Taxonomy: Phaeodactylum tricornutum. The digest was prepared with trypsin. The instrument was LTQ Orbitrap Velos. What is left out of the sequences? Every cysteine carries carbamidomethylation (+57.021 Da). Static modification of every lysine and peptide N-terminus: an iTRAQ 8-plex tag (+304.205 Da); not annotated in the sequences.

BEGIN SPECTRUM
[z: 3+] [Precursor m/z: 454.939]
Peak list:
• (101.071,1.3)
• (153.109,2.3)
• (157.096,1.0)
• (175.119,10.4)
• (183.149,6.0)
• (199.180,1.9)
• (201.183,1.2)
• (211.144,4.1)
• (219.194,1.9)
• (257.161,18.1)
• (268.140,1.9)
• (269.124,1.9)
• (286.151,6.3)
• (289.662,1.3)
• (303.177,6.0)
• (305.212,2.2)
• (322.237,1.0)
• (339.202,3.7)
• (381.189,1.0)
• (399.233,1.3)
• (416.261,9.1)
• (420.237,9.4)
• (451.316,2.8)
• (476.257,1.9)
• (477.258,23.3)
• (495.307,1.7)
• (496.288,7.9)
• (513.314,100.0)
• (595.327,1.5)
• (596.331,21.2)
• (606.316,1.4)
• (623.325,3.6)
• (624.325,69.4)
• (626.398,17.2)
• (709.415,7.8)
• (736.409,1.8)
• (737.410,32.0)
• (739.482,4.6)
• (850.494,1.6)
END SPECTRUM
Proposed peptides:
* DGFIIPIQR | near certain
Modifications: only the fixed ones; Explained intensity: 93%; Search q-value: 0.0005; Protein's organism: Phaeodactylum tricornutum; Order not shown by the fragments: none
Ion assignments: Imm-Q (101.07); y1 (175.12); internal IP-CO (183.15); internal IP (211.14); y4++ (257.16); y2-NH3 (286.15); y2 (303.18); intact tag (305.21); internal PIQ (339.20); y3-NH3 (399.23); y3 (416.26); b1 (420.24); b2 (477.26); y4-NH3 (496.29); y4 (513.31); a3 (596.33); b3-H2O (606.32); b3 (624.33); y5 (626.40); a4 (709.42); b4 (737.41); y6 (739.48); b5 (850.49)